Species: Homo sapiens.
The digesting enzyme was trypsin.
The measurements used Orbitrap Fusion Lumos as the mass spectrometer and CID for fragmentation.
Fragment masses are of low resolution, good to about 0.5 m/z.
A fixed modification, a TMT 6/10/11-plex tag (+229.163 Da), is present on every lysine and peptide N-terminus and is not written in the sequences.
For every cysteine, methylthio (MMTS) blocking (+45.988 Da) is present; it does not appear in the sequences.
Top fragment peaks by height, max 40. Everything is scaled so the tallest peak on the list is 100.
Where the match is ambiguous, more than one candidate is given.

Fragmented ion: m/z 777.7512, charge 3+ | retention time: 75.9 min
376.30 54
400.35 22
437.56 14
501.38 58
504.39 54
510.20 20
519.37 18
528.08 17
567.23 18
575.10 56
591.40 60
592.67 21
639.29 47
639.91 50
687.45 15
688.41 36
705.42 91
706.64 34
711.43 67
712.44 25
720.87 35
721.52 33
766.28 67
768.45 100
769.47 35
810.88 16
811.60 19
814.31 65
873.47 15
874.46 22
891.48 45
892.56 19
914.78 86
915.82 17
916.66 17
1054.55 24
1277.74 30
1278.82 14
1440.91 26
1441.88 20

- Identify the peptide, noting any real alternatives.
  AVTPLGPPDAEYWNSQK
ID confidence: 99%
Runners-up: none

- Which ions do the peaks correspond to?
  376.30 (y1), 504.39 (y2), 591.40 (y3), 705.42 (y4), 891.48 (y5), 1054.55 (y6), 528.08 (y6^2), 592.67 (y7^2), 810.88 (y12^2), 400.35 (b2), 501.38 (b3), 711.43 (b5), 768.45 (b6), 575.10 (b10^2), 1277.74 (b11), 639.29 (b11^2), 1440.91 (b12), 720.87 (b12^2), 814.31 (b13^2), 914.78 (b15^2), 687.45 (y4-18), 688.41 (y4-17), 873.47 (y5-18), 874.46 (y5-17), 712.44 (b5 iso1), 769.47 (b6 iso1), 892.56 (y5 iso1), 1278.82 (b11 iso1), 1441.88 (b12 iso1)

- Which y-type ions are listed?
  y1, y2, y3, y4, y5, y6, y7 and y12.

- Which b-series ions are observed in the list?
  b2, b3, b5, b6, b10, b11, b12, b13 and b15.

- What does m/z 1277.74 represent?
  You are looking at b11 at m/z 1277.74, which corresponds to the first 11 residues (AVTPLGPPDAE), charge 1+.

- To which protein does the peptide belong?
  HLA class II histocompatibility antigen, DQ beta 1 chain (HLA-DQB1, P01920), residues 81 to 97.